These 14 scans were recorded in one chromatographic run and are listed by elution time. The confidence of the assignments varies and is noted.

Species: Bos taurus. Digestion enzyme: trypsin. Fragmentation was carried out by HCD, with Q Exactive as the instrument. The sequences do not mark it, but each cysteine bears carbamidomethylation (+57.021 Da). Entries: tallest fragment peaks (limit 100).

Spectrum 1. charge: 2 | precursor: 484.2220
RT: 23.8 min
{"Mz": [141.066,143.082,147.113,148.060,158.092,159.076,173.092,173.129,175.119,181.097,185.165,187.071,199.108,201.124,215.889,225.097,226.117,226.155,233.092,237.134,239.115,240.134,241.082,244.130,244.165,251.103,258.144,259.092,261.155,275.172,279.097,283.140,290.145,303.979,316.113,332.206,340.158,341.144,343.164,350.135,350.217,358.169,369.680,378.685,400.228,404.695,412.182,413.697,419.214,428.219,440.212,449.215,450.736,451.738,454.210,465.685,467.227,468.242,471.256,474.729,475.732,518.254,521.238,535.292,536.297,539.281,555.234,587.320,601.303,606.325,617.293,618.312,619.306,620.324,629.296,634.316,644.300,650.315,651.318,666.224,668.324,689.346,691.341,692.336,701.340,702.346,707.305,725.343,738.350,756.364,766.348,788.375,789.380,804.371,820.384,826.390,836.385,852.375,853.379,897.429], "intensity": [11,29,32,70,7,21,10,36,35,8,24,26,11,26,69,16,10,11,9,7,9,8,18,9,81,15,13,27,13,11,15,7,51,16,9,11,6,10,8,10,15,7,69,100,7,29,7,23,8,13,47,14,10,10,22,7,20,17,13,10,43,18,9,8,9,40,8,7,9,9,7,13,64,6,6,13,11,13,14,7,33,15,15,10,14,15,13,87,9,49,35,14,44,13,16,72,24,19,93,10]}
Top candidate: none found

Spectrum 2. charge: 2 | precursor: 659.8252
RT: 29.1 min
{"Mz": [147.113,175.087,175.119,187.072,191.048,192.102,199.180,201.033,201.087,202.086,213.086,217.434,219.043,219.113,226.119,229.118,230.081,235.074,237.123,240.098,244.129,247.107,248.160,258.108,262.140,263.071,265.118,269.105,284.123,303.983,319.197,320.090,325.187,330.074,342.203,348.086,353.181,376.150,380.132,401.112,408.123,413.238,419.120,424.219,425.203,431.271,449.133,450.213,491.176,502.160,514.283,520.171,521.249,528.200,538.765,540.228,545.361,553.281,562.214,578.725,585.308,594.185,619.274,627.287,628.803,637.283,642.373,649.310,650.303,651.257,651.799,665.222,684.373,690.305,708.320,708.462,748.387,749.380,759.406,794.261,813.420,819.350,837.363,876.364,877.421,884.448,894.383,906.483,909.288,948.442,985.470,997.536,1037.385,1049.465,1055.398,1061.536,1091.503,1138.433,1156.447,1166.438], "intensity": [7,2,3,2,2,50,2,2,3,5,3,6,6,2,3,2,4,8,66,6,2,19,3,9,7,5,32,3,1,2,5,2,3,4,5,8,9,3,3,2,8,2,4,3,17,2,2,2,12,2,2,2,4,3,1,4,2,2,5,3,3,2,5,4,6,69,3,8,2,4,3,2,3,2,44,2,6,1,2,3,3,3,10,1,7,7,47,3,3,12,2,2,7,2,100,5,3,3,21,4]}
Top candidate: EQLAEVQAQM(+15.99)R (confidence 0.85)
Share of listed intensity explained: 10%; Protein: Hexokinase-3 (HK3, A0A3Q1LR63); Location: 495-505
Matched peaks: 425.203 b4-NH3, 258.108 b2, 353.181 b3-H2O, 649.310 y5, 877.421 y7, 240.098 b2-H2O, 1061.536 y9, 521.249 y4, 813.420 y7-CH4SO, 424.219 b4-H2O, 585.308 y5-CH4SO, 175.119 y1, 997.536 y9-CH4SO, 450.213 y3

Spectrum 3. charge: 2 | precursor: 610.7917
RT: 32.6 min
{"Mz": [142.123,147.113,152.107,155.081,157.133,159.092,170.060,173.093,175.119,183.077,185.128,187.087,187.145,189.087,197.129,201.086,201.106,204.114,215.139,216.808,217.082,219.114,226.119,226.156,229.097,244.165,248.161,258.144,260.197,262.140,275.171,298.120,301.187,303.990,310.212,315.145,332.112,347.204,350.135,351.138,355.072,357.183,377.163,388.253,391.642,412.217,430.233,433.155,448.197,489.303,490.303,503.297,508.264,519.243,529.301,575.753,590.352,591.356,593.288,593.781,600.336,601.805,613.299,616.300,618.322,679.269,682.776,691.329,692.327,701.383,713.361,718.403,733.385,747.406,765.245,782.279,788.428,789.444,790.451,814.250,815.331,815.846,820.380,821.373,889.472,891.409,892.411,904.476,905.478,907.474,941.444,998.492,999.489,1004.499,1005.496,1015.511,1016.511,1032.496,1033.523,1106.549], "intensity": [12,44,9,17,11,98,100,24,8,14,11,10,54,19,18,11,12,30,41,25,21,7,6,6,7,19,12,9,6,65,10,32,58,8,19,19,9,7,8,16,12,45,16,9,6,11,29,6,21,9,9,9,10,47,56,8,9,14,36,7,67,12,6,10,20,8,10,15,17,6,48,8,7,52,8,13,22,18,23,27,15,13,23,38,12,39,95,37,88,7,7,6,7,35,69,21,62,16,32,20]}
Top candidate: SEDTGLDGVATR (confidence 0.90)
Share of listed intensity explained: 7%; Protein: Ubiquitin carboxyl-terminal hydrolase 19 (USP19, F1MUD4); Location: 479-490
Matched peaks: 1004.499 y10, 788.428 y8, 217.082 b2, 618.322 y6, 189.087 a2, 889.472 y9, 332.112 b3, 503.297 y5, 175.119 y1, 347.204 y3, 433.155 b4
Probably mixed in: WQDAQTTLQK (2+), giving 147.113 y1, 275.171 y2, 315.145 b2, 388.253 y3, 489.303 y4, 590.352 y5, 789.444 y7, 904.476 y8

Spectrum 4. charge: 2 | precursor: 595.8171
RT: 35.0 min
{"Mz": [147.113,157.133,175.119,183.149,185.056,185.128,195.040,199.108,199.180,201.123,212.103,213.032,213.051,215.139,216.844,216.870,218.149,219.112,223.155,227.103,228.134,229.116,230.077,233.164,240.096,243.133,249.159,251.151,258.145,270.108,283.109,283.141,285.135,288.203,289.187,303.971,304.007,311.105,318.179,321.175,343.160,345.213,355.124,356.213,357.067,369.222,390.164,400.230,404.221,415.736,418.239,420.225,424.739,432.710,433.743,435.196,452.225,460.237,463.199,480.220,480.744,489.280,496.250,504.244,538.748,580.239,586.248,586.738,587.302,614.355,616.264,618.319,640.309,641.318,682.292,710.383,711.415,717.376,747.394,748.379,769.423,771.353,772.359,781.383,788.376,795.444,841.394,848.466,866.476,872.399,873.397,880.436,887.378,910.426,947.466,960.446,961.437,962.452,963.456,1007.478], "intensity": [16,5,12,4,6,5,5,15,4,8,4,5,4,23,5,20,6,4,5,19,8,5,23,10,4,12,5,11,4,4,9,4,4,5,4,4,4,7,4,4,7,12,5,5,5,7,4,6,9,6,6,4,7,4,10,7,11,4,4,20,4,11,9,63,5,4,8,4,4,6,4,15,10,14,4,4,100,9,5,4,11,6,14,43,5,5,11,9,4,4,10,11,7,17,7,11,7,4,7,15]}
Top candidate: NDLHPTLPAGR (confidence 0.99)
Share of listed intensity explained: 24%; Protein: Cell cycle control protein 50A (TMEM30A, Q17QL5); Location: 280-290
Matched peaks: 711.415 y7, 230.077 b2, 480.220 b4, 175.119 y1, 452.225 a4, 848.466 y8, 343.160 b3, 424.739 y8 2+, 415.736 y8-H2O 2+, 614.355 y6, 400.230 y4, 356.213 y7 2+, 213.051 b2-NH3, 463.199 b4-NH3, 587.302 parent-NH3 2+
Probably mixed in: DNSTMGYMAAK (2+), giving 147.113 y1, 218.149 y2, 289.187 y3, 420.225 y4, 640.309 y6, 771.353 y7, 872.399 y8

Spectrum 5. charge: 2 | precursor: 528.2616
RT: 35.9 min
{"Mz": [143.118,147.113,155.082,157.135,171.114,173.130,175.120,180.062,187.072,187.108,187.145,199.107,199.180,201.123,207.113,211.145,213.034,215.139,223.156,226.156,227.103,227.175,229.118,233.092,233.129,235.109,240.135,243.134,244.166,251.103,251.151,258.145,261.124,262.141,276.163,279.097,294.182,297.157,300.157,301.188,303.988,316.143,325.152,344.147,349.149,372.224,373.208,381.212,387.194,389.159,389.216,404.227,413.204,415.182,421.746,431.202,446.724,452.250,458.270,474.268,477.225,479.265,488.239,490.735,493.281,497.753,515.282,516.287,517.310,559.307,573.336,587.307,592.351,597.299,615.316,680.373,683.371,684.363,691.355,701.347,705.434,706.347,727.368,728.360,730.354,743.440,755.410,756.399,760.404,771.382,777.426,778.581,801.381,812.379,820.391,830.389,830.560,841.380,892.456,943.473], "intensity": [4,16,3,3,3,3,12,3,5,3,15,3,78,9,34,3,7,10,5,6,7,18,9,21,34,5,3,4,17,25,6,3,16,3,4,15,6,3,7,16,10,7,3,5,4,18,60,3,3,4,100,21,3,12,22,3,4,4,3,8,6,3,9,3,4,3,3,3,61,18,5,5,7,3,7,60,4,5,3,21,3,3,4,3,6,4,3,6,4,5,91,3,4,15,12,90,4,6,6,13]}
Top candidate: YDPYLQTR (confidence 0.99)
Share of listed intensity explained: 32%; Protein: Elongator complex protein 3 (ELP3, Q2KJ61); Location: 142-149
Matched peaks: 389.216 y6 2+, 777.426 y6, 517.310 y4, 680.373 y5, 251.103 a2, 404.227 y3, 279.097 b2, 175.120 y1, 892.456 y7, 276.163 y2, 446.724 y7 2+, 760.404 y6-NH3, 387.194 y3-NH3
Probably mixed in: LIENVDPEK (2+), giving 147.113 y1, 227.175 b2, 373.208 y3, 488.239 y4, 587.307 y5, 701.347 y6, 830.389 y7, 943.473 y8

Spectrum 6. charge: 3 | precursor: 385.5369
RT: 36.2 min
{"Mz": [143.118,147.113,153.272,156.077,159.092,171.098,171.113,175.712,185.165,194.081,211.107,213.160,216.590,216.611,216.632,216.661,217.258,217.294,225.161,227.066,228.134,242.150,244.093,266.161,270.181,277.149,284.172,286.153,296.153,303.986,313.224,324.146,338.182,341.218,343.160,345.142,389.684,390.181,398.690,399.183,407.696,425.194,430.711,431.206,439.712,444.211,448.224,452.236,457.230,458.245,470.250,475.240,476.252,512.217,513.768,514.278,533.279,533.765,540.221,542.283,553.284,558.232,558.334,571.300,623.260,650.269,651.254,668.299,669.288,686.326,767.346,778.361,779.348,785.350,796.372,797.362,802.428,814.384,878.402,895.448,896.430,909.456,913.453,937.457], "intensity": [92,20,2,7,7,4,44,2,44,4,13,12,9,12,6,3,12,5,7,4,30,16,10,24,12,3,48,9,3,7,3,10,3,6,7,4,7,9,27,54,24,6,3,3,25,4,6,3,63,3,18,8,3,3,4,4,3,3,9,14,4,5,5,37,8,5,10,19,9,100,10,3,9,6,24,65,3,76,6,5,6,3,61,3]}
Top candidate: AGIVQDTWHK (confidence 0.99)
Share of listed intensity explained: 79%; Protein: Ribosome binding protein 1 (RRBP1, F1MDC1); Location: 830-839
Matched peaks: 686.326 y5, 143.118 internal GI-CO, 814.384 y6, 797.362 y6-NH3, 457.230 y7 2+, 913.453 y7, 399.183 y6-NH3 2+, 284.172 y2, 185.165 internal IV-CO, 171.113 internal GI, 571.300 y4, 228.134 internal VQ, 398.690 y6-H2O 2+, 266.161 y2-H2O, 796.372 y6-H2O, 407.696 y6 2+, 147.113 y1, 470.250 y3, 242.150 b3, 542.283 y9 2+, 270.181 internal GIV, 213.160 internal IV, 324.146 internal WH, 244.093 internal QD, 540.221 internal DTWH, 286.153 y4 2+, 159.092 imm(W), 343.160 internal VQD, 425.194 internal TWH, 448.224 y7-H2O 2+, 896.430 y7-NH3, 341.218 b4, 895.448 y7-H2O, 513.768 y8 2+, 345.142 internal QDT, 444.211 internal VQDT, 553.284 y4-H2O, 313.224 a4, 533.279 y9-H2O 2+, 296.153 internal WH-CO, 277.149 y4-H2O 2+, 533.765 y9-NH3 2+

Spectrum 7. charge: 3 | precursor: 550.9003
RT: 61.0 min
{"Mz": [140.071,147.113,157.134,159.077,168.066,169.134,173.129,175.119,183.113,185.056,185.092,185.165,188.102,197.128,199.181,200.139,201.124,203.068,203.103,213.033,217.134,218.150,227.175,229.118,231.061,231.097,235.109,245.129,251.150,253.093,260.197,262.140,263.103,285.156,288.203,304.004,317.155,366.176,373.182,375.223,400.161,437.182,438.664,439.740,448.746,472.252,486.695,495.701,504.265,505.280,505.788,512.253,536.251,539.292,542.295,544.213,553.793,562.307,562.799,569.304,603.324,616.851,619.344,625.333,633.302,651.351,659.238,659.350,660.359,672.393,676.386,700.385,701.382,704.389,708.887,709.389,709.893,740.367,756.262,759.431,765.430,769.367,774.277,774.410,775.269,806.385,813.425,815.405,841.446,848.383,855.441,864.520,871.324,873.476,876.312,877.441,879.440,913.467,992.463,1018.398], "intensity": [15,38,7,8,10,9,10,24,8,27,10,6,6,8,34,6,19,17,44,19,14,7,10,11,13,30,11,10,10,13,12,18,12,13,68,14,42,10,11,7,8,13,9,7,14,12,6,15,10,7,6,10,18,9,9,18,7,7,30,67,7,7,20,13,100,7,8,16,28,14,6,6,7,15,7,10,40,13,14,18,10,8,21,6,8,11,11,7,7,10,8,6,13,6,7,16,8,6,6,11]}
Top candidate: DDGSFHDPFPVM(+15.99)DR (confidence 0.99)
Share of listed intensity explained: 30%; Protein: Complement component 4A (C4A, A0AAA9S3H4); Location: 1112-1125
Matched peaks: 633.302 y5, 569.304 y5-CH4SO, 317.155 y5 2+, 175.119 y1, 774.277 b7, 536.251 y4, 203.068 a2, 877.441 y7, 756.262 b7-H2O, 437.182 y3, 871.324 b8, 231.061 b2, 285.156 y5-CH4SO 2+, 472.252 y4-CH4SO, 813.425 y7-CH4SO, 373.182 y3-CH4SO, 1018.398 b9, 400.161 internal FHD, 659.238 b6, 992.463 y8

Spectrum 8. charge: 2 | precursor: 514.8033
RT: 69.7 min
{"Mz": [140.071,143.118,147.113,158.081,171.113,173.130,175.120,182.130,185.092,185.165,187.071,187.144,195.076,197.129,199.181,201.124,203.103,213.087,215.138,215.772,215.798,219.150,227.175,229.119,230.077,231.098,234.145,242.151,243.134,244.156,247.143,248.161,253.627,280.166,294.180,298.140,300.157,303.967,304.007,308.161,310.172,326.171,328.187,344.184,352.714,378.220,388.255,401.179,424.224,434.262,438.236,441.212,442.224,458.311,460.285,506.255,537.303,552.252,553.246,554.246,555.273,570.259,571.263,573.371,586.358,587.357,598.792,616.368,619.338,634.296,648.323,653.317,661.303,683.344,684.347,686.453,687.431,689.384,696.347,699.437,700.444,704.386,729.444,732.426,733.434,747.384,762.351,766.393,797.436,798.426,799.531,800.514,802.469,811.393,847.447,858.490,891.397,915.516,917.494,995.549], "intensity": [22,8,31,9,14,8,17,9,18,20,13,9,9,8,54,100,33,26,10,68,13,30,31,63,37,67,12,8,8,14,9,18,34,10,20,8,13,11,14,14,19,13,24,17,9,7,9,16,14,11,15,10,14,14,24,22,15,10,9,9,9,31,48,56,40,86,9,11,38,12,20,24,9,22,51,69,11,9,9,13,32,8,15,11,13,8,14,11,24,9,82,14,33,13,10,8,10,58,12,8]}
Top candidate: IGELDLQLK (confidence 0.90)
Share of listed intensity explained: 8%; Protein: Focadhesin (FOCAD, A0A3Q1MN26); Location: 969-977
Matched peaks: 915.516 y8, 147.113 y1, 729.444 y6, 171.113 b2, 300.157 b3, 616.368 y5, 388.255 y3, 143.118 a2, 858.490 y7
Probably mixed in: TEIIILATR (2+), giving 175.120 y1, 231.098 b2, 344.184 b3, 460.285 y4, 573.371 y5, 686.453 y6

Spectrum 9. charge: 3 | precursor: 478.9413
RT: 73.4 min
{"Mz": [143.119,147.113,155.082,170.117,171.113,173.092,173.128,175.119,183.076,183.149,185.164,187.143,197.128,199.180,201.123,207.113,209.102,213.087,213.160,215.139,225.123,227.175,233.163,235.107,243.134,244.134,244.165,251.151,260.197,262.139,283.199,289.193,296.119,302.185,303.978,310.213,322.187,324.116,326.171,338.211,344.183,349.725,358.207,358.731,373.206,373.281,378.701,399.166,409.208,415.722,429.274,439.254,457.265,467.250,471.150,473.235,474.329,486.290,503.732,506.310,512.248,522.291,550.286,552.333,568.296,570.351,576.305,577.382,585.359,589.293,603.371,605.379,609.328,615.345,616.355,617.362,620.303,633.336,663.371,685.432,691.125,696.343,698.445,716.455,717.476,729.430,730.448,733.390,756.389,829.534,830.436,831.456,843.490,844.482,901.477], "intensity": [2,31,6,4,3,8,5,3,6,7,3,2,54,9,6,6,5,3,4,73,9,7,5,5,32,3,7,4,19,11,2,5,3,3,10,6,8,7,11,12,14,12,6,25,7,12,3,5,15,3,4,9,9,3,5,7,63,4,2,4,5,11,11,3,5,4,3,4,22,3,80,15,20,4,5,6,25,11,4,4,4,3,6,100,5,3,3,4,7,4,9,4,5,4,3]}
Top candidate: VLAHLAPLFDNPK (confidence 0.90)
Share of listed intensity explained: 12%; Protein: Integrator complex subunit 3 (INTS3, E1BN70); Location: 466-478
Matched peaks: 147.113 y1, 620.303 y5, 605.379 b6, 830.436 y7, 244.165 y2, 473.235 y4, 358.207 y3, 733.390 y6, 213.160 b2, 577.382 a6, 415.722 y7 2+, 185.164 a2, 576.305 y10 2+, 901.477 y8

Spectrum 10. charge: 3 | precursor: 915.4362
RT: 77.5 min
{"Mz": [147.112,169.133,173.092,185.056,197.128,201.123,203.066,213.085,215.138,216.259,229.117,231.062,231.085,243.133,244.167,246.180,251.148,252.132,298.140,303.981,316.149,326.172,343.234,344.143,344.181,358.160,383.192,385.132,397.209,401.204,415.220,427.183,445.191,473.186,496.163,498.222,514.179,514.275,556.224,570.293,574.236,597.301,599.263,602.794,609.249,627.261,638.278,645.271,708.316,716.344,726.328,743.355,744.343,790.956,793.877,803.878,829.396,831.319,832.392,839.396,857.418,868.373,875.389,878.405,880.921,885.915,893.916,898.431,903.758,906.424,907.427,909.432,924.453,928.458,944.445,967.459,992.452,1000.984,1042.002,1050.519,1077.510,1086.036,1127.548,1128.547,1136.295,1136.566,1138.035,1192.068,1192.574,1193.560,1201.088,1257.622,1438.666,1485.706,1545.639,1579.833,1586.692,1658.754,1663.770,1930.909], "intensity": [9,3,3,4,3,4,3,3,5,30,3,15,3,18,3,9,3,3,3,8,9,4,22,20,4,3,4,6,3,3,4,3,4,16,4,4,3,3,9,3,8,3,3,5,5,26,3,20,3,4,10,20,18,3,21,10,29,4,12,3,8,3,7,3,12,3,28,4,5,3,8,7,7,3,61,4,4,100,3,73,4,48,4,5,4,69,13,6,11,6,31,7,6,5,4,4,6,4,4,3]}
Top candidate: DDLETAVITEATPIREDENCEPVK (confidence 0.99)
Share of listed intensity explained: 76%
Matched peaks: 1000.984 y17 2+, 1050.519 y18 2+, 1136.566 y20 2+, 944.445 y16 2+, 1086.036 y19 2+, 1201.088 y21 2+, 829.396 y14 2+, 893.916 y15 2+, 627.261 b6-H2O, 343.234 y3, 793.877 y13 2+, 344.143 b3, 743.355 y12 2+, 645.271 b6, 243.133 internal LE, 744.343 b7, 473.186 b4, 231.062 b2, 1192.574 y21-NH3 2+, 726.328 b7-H2O, 556.224 b5-H2O, 147.112 y1, 246.180 y2, 316.149 a3, 857.418 b8, 574.236 b5, 909.432 parent-H2O 3+, 875.389 y7, 1257.622 y22 2+, 1192.068 y21-H2O 2+, 215.138 internal IT, 1485.706 y12, 1127.548 y20-H2O 2+, 1077.510 y19-NH3 2+, 344.181 internal LET, 201.123 internal DL-CO, 992.452 y17-NH3 2+, 326.172 internal EPV, 716.344 a7, 445.191 a4, 415.220 internal LETA, 229.117 internal DL, 203.066 a2, 401.204 internal ETAV, 1042.002 y18-NH3 2+, 358.160 internal DLE, 173.092 internal TA, 169.133 internal PV-CO, 197.128 internal PV, 638.278 y10 2+

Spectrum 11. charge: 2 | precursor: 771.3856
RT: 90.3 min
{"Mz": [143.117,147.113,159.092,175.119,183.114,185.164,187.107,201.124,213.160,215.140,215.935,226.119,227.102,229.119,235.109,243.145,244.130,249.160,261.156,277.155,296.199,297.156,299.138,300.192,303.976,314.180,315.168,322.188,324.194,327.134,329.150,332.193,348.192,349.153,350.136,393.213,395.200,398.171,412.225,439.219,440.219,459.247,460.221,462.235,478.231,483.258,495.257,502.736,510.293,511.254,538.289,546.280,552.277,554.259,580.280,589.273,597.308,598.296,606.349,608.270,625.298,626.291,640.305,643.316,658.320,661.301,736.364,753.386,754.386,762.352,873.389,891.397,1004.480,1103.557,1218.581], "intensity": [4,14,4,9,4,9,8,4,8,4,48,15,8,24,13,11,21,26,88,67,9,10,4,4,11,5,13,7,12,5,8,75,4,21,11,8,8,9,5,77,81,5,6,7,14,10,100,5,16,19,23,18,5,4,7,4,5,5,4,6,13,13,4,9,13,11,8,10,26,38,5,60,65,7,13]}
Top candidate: (-17.03)-QVIDVLETDSHFR (confidence 0.99)
Share of listed intensity explained: 29%; Protein: Nucleobindin 2 (NUCB2, F6Q8A8); Location: 74-86
Matched peaks: 439.219 b4, 1004.480 y8, 891.397 y7, 762.352 y6, 538.289 b5, 546.280 y4, 510.293 a5, 1218.581 y10, 324.194 b3, 661.301 y5, 175.119 y1, 296.199 a3, 1103.557 y9, 322.188 y2, 873.389 y7-H2O, 552.277 y9 2+, 459.247 y3, 183.114 a2

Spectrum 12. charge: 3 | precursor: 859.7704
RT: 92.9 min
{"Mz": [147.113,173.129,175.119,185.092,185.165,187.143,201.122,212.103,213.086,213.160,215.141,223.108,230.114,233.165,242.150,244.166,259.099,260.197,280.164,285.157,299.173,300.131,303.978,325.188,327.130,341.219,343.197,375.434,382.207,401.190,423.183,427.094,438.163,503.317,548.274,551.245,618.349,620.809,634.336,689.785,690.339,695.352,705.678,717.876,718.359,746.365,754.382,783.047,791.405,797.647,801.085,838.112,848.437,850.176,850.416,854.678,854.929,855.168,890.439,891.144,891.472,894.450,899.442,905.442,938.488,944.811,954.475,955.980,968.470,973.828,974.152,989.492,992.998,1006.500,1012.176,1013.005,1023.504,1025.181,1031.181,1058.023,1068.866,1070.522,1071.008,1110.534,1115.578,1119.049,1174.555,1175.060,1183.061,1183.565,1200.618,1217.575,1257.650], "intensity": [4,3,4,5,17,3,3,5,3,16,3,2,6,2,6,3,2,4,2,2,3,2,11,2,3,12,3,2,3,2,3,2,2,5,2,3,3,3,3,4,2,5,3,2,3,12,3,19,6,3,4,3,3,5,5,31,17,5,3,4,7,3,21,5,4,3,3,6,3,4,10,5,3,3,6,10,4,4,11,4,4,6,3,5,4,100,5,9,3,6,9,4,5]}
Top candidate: VLQPDNLSEFESVVTERPQFSR (confidence 0.90)
Share of listed intensity explained: 42%; Protein: Nesprin-2 (SYNE2, F1MF78); Location: 4362-4383
Matched peaks: 1119.049 y19 2+, 899.442 y15 2+, 185.165 a2, 213.160 b2, 341.219 b3, 746.365 y19 3+, 1013.005 y17 2+, 1175.060 y20-NH3 2+ isotope, 791.405 y13 2+, 1183.565 y20 2+ isotope, 955.980 y16 2+, 1070.522 y18 2+, 1174.555 y20-NH3 2+, 1110.534 y19-NH3 2+, 175.119 y1, 634.336 y5, 890.439 y15-H2O 2+, 1183.061 y20 2+, 327.130 internal PDN, 717.876 y12 2+

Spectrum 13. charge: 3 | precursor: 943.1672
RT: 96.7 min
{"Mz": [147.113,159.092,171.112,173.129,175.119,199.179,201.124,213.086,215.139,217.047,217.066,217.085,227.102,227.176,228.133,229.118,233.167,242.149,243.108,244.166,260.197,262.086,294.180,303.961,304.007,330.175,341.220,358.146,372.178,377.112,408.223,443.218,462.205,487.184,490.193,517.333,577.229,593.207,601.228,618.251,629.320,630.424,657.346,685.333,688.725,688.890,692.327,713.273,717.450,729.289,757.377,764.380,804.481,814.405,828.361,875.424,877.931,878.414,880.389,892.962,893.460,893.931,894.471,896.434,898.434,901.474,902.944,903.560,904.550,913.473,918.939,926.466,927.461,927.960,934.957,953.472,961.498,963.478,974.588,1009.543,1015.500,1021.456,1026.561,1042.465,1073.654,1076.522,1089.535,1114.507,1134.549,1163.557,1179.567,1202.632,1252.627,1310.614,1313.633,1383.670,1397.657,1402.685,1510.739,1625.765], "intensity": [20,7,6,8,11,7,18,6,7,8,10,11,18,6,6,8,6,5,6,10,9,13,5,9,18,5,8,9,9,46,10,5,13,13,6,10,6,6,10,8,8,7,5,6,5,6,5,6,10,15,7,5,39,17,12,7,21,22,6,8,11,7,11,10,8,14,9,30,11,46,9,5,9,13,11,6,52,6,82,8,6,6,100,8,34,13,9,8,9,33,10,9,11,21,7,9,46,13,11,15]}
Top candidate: KGEQVNSAVLPEMENQVAVSSLSAVIK (confidence 0.99)
Share of listed intensity explained: 41%; Protein: DNA mismatch repair protein Msh2 (MSH2, Q3MHE4); Location: 249-275
Matched peaks: 1026.561 b10, 974.588 y10, 913.473 b9, 804.481 y8, 1073.654 y11, 903.560 y9, 877.931 b16 2+, 147.113 y1, 814.405 b8, 729.289 internal PEMENQ, 901.474 y17 2+, 487.184 internal PEME, 927.960 b17 2+ isotope, 893.460 y17-NH3 2+ isotope, 601.228 internal PEMEN, 717.450 y7, 517.333 y5, 896.434 b9-NH3, 260.197 y2, 358.146 internal PEM, 918.939 b17-NH3 2+, 927.461 b17 2+, 892.962 y17-NH3 2+, 1009.543 b10-NH3, 630.424 y6, 443.218 b4
Probably mixed in: TCDISFSDPDDLLNFK (2+), giving 262.086 b2, 294.180 y2, 377.112 b3, 408.223 y3, 490.193 b4, 577.229 b5, 961.498 y8, 1076.522 y9, 1163.557 y10, 1397.657 y12, 1510.739 y13, 1625.765 y14

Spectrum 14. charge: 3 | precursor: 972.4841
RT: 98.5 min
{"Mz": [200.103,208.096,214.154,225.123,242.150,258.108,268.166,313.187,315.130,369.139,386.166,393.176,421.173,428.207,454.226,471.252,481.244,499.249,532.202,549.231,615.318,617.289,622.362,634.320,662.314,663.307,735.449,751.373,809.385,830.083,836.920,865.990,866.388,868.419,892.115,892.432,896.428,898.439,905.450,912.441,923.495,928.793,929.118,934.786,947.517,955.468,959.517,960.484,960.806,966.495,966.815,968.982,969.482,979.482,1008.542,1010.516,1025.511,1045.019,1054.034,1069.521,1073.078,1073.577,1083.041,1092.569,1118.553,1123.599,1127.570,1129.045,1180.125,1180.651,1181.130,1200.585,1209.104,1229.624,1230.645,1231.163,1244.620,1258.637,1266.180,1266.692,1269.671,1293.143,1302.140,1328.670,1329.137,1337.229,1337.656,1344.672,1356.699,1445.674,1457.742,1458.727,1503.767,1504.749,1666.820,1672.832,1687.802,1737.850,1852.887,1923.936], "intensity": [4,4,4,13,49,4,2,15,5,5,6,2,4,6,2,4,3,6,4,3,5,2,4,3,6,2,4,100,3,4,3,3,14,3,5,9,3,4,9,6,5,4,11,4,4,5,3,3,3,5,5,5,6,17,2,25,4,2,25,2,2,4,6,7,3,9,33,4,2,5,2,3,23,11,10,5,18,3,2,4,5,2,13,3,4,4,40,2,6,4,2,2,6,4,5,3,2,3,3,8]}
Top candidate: IQADAYFSPIHSQLDHLLDPSSFTGR (confidence 0.99)
Share of listed intensity explained: 69%; Protein: Adenylosuccinate lyase (ADSL, A3KN12); Location: 433-458
Matched peaks: 751.373 y7, 242.150 b2, 1337.656 y24 2+, 1127.570 y20 2+, 1054.034 y19 2+, 1010.516 y18 2+, 1209.104 y21 2+, 1244.620 y22 2+, 979.482 y9, 313.187 b3, 1302.140 y23 2+, 225.123 b2-NH3, 1229.624 y11, 905.450 y16 2+, 1092.569 y10, 1083.041 b19 2+, 969.482 b17 2+ isotope, 386.166 internal QADA, 499.249 b5, 912.441 b16 2+, 662.314 b6, 966.815 parent-NH3 3+, 615.318 y11 2+, 315.130 internal QAD, 968.982 b17 2+, 966.495 parent-H2O 3+, 1329.137 y24-NH3 2+, 200.103 internal QA, 1025.511 b18 2+, 258.108 internal ADA, 421.173 internal ADAY, 934.786 y25 3+, 214.154 a2, 868.419 a8, 836.920 y15 2+, 1672.832 y15, 1118.553 y20-H2O 2+, 896.428 b8, 1200.585 y21-NH3 2+, 634.320 a6, 809.385 b7, 481.244 b5-H2O, 393.176 internal SFTG, 1045.019 y19-H2O 2+, 1457.742 y13, 1344.672 y12, 1293.143 y23-H2O 2+